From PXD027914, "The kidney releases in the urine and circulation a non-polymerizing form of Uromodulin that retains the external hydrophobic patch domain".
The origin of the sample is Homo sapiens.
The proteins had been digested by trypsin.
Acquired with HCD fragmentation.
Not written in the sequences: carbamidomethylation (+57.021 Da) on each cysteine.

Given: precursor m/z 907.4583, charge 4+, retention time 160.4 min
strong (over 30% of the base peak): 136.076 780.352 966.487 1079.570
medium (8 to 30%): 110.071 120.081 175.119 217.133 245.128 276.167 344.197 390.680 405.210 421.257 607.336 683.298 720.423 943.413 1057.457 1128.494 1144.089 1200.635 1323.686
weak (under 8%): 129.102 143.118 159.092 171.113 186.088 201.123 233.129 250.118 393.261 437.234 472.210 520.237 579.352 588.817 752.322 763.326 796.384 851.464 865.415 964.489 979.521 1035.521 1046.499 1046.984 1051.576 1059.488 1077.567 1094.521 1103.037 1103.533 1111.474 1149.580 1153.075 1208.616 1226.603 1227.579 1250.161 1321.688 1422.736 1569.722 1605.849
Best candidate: AVIHWIMDIPFVLSANLHGGDLVANYPYDETR
Probability: 0.99
Runners-up: none
Calculated mass: 3625.8028 Da
Precursor error: +0.4 ppm
Share of listed intensity explained: 86%
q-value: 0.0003
Protein's organism: Homo sapiens
Residues whose order the peaks leave open: A1-V2, I3-H4, S14-H18, G19-D21
Marked peaks: y(1) (175.119), y(2) (276.167), y(3) (405.210), y(4) (520.237), y(5) (683.298), y(6) (780.352), y(6) 2+ (390.680), y(7) (943.413), y(7) 2+ (472.210), y(8) (1057.457), y(9) (1128.494), y(10) (1227.579), y(14) (1569.722), y(19) 2+ (1046.499), y(20) 2+ (1103.037), b(2) (171.113), b(4) (421.257), b(5) (607.336), b(6) (720.423), b(7) (851.464), b(8) (966.487), b(9) (1079.570), b(10) 2+ (588.817), b(11) (1323.686), b(21) 2+ (1144.089), b(22) 2+ (1200.635), b(23) 2+ (1250.161), y(6)-NH3 (763.326), y(9)-NH3 (1111.474), y(20)-NH3 2+ (1094.521), b(20)-H2O 2+ (1077.567), a(2) (143.118), a(4) (393.261), a(9) (1051.576), int AN (186.088), int LS (201.123), int PF-CO (217.133), int PF (245.128), int PFV (344.197), imm(H) (110.071), imm(F) (120.081), imm(Y) (136.076), imm(W) (159.092), y(20) 2+ M+1 (1103.533)